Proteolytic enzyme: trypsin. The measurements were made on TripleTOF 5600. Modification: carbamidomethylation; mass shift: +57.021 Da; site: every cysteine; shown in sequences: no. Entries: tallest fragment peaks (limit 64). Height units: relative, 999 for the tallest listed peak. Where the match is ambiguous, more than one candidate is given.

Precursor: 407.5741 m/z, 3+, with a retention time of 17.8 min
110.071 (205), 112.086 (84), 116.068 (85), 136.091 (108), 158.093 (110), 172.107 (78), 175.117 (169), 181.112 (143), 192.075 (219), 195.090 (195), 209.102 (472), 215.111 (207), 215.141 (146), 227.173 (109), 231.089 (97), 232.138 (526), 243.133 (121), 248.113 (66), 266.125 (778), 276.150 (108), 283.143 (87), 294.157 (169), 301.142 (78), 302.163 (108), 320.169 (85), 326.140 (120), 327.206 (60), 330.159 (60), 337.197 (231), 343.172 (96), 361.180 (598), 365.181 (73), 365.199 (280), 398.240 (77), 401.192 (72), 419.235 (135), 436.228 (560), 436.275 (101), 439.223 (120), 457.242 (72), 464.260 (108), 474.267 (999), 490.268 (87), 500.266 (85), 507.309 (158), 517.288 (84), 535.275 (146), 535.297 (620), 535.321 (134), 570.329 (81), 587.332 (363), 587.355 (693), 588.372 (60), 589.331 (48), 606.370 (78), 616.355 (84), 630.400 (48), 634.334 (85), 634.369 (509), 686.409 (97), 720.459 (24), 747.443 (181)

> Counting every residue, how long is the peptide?
A total of 12 residues.

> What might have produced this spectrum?
AHGVAVVILEGR [99%]

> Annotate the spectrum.
m/z 110.07: Imm-H
m/z 112.09: Imm-R-NH3
m/z 158.09: y1-NH3+
m/z 175.12: y1+
m/z 181.11: a2+
m/z 195.09: internal HG
m/z 209.10: b2+
m/z 215.11: y2-NH3+
m/z 215.14: internal LE-CO
m/z 227.17: internal IL
m/z 232.14: y2+
m/z 243.13: internal LE
m/z 248.11: b3-H2O+
m/z 266.13: b3+
m/z 294.16: internal HGV
m/z 327.21: internal GVAV
m/z 337.20: a4+
m/z 343.17: y3-H2O+
m/z 361.18: y3+
m/z 365.20: b4+
m/z 436.23: b5+
m/z 457.24: y4-NH3+
m/z 474.27: y4+
m/z 517.29: b6-H2O+
m/z 535.30: b6+
m/z 570.33: y5-NH3+
m/z 587.36: y5+
m/z 606.37: a7+
m/z 616.36: b7-H2O+
m/z 634.37: b7+
m/z 686.41: y6+
m/z 747.44: b8+